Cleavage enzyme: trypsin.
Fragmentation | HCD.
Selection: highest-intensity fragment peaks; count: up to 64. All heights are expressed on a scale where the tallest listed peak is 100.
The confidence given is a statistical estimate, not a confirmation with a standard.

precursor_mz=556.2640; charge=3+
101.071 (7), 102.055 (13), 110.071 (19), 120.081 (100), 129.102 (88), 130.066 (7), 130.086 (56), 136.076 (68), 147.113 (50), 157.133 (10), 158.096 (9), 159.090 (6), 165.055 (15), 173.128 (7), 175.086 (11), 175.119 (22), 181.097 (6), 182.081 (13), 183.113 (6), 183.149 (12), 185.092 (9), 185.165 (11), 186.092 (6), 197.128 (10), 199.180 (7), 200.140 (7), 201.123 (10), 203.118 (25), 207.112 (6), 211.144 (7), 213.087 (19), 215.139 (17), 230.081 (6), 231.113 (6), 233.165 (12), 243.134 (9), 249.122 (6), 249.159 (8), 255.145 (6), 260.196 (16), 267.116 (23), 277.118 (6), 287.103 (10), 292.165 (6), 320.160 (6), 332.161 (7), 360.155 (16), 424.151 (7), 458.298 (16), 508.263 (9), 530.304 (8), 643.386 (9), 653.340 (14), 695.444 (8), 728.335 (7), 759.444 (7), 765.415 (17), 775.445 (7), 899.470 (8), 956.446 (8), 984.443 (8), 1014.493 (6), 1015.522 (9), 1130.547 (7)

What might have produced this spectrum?
#1 M[+15.9949]FEIDYSRDSFLK	confident

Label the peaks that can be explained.
imm. E (102.055), imm. F (120.081), y1-18 (129.102), y1-17 (130.086), imm. Y (136.076), y1 (147.113), b2-64 (231.113), y2 (260.196), a2 (267.116), b3-64 (360.155), b3 (424.151), y8^2+ (508.263), y8 (1015.522), y9 (1130.547)

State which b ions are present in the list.
b3.

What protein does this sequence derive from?
Beta-galactosidase (GLB1, P16278), residues 31 to 43.

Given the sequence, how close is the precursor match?
The mass error is -0.4 ppm, as the calculated m/z is 556.2642.

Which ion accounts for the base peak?
The peak at m/z 120.081 is assigned to imm. F, which represents the immonium ion of phenylalanine.